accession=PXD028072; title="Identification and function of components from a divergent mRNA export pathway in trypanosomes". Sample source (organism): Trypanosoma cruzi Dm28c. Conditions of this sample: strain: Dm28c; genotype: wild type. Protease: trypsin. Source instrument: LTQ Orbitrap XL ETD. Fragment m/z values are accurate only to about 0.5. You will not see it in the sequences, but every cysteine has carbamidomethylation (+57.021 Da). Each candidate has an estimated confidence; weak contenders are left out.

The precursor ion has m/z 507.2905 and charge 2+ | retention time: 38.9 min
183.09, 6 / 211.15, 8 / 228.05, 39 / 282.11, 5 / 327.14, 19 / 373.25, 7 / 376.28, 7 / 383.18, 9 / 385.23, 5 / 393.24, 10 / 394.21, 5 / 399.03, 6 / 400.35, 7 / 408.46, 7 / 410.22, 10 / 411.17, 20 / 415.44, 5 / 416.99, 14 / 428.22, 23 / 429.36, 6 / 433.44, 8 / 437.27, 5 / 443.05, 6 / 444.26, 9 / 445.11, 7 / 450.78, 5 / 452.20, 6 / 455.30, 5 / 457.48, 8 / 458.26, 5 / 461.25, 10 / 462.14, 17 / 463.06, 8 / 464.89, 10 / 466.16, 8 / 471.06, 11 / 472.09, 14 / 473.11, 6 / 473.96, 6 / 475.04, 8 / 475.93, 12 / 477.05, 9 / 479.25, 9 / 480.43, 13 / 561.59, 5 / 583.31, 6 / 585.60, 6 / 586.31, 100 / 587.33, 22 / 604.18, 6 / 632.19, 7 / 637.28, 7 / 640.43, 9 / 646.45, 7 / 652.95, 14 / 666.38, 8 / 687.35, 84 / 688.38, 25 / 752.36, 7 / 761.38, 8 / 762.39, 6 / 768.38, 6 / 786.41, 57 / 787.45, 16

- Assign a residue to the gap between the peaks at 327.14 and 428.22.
  The gap equals 101.08 and corresponds to threonine (T), which has a residue mass of 101.05.

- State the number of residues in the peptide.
  9 residues in total.

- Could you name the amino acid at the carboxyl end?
  The residue is arginine (R).

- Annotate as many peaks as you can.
  586.31,y5
687.35,y6
786.41,y7
228.05,b2
327.14,b3
428.22,b4
768.38,y7-H2O
211.15,b2-NH3
410.22,b4-H2O
411.17,b4-NH3
429.36,b4 13C
587.33,y5 13C
688.38,y6 13C
787.45,y7 13C

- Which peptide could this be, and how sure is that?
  {"LNVTPNSLR": "secure"}